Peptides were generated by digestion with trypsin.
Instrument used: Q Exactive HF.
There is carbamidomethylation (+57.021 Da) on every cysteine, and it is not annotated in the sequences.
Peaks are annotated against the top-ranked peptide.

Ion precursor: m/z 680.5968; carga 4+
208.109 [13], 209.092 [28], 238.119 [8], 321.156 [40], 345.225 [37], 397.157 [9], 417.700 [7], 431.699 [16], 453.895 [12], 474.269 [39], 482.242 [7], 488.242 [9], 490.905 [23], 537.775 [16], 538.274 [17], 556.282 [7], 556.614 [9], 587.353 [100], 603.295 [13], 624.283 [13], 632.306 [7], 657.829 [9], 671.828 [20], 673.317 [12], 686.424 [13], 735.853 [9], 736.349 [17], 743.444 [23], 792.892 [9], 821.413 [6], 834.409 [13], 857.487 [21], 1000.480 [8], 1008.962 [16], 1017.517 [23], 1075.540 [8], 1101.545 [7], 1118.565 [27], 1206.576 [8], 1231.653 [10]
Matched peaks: none made
What it could be: no confident match
Observed mass: 2718.358 Da